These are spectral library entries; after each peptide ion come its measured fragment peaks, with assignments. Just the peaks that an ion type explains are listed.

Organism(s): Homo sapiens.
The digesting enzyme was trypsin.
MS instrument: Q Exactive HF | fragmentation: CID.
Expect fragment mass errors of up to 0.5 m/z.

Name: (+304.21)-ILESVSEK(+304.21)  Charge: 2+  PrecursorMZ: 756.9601
390.30,28.15 <a1> / 418.28,66.31 <b1> / 419.31,5.60 <b1 M+1> / 451.29,38.84 <y1> / 503.32,4.27 <a2> / 531.36,32.57 <b2> / 562.30,4.49 <y2-18> / 580.33,17.81 <y2> / 632.49,4.21 <a3> / 660.40,49.27 <b3> /
661.35,7.64 <b3 M+1> / 667.41,68.51 <y3> / 668.36,8.60 <y3 M+1> / 729.49,9.96 <b4-18> / 747.70,47.66 <precursor-18(2+)> / 766.45,15.04 <y4> / 818.51,3.93 <a5> / 828.49,28.12 <b5-18> / 846.51,31.93 <b5> / 847.50,5.11 <b5 M+1> /
853.49,62.55 <y5> / 854.46,10.77 <y5 M+1> / 933.52,17.54 <b6> / 934.43,4.40 <b6 M+1> / 964.48,6.45 <y6-18> / 982.53,37.60 <y6> / 983.59,4.41 <y6 M+1> / 1044.55,13.53 <b7-18> / 1062.61,24.58 <b7> / 1063.56,4.21 <b7 M+1> /
1095.62,100.00 <y7> / 1096.59,18.84 <y7 M+1>
Match confidence: almost certain, 99%

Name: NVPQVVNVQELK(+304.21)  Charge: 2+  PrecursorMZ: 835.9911
451.35,9.09 <y1> / 538.34,2.84 <b5> / 564.40,4.39 <y2> / 620.38,4.74 <b6-17> / 637.39,5.90 <b6> / 693.47,3.74 <y3> / 729.60,100.00 <y10(2+)> / 751.44,1.23 <b7> / 827.16,4.55 <precursor-18(2+)> / 850.48,2.40 <b8> /
920.54,2.85 <y5> / 1034.63,11.22 <y6> / 1035.57,2.00 <y6 M+1> / 1107.56,1.90 <b10> / 1133.67,6.61 <y7> / 1134.76,1.25 <y7 M+1> / 1220.63,3.82 <b11> / 1221.63,1.32 <b11 M+1>
Match confidence: almost certain, 99%

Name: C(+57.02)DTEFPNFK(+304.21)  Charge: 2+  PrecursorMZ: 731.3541
359.13,2.30 <b3-18> / 377.15,3.58 <b3> / 451.32,14.60 <y1> / 452.29,1.56 <y1 M+1> / 478.84,4.17 <y5(2+)> / 488.18,5.69 <b4-18> / 489.10,1.76 <b4-18 M+1> / 506.17,7.35 <b4> / 598.40,4.87 <y2> / 625.20,4.99 <a5> /
635.21,17.50 <b5-18> / 636.21,3.08 <b5-18 M+1> / 653.25,34.40 <b5> / 654.25,3.84 <b5 M+1> / 712.38,3.25 <y3> / 722.57,12.33 <precursor-18(2+)> / 809.46,100.00 <y4> / 810.47,13.02 <y4 M+1> / 864.30,1.94 <b7> / 956.55,18.86 <y5> /
957.53,2.76 <y5 M+1> / 994.39,3.81 <b8-17> / 1011.39,6.93 <b8> / 1085.55,2.82 <y6>
Match confidence: almost certain, 99%

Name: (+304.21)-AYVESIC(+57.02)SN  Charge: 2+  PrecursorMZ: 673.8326
220.12,6.37 <y2> / 362.13,8.19 <y3-18> / 376.35,4.90 <b1> / 380.19,46.39 <y3> / 381.14,3.14 <y3 M+1> / 475.24,17.38 <y4-18> / 539.42,5.51 <b2> / 580.21,12.57 <y5> / 664.93,51.71 <precursor-18(2+)> / 709.32,8.51 <y6> /
767.38,18.12 <b4> / 808.35,3.55 <y7> / 836.43,3.00 <b5-18> / 854.41,10.28 <b5> / 949.51,9.06 <b6-18> / 967.54,100.00 <b6> / 968.52,17.14 <b6 M+1> / 971.47,4.16 <y8> / 1127.54,32.10 <b7> / 1128.52,4.46 <b7 M+1> /
1186.64,4.47 <a8>
Match confidence: almost certain, 99%

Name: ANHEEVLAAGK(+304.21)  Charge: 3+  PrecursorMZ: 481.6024
290.31,12.05 <y3(2+)> / 323.26,5.82 <b3> / 432.78,19.79 <b8(2+)> / 451.31,29.74 <y1> / 468.45,100.00 <b9(2+)> / 496.96,14.73 <b10(2+)> / 508.33,85.35 <y2> / 509.32,20.37 <y2 M+1> / 579.37,14.73 <y3> / 580.33,3.35 <y3 M+1> /
662.31,24.51 <b6-18> / 663.26,4.85 <b6-18 M+1> / 793.36,5.71 <b7> / 794.35,2.92 <b7 M+1> / 864.40,8.78 <b8> / 865.40,3.99 <b8 M+1>
Match confidence: almost certain, 99%